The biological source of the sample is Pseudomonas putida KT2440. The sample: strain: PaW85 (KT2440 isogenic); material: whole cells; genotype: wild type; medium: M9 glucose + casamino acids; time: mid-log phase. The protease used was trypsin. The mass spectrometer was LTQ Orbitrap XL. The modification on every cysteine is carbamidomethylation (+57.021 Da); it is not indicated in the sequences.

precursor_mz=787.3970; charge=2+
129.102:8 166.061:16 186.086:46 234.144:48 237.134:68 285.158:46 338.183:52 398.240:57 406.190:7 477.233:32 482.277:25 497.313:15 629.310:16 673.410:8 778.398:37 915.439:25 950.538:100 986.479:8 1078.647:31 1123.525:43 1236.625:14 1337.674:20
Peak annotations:
mz,ion
234.144,y2 +SK
406.190,y4 +GD
477.233,y5 +A
915.439,y9
986.479,y10 +A
1123.525,y11 +H
1236.625,y12 +L
1337.674,y13 +T
237.134,b2 +VH
338.183,b3 +T
129.102,y1-H2O
778.398,precursor-H2O 2+
Likeliest peptide: VHTLHAGHMIAGDSK (confidence 0.99)
Modified residues: none; Formula: C67H108N22O20S; Precursor error: -2.3 ppm; Intensity explained: 50%; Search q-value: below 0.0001; Source protein: Pseudouridine synthase (rluC, A0A140FW35); Position in protein: 249-263; Species: Pseudomonas putida; Neutral mass: 1572.779 Da; Stretches of unproven order: V1-H2, G7-I10, G12-D13, S14-K15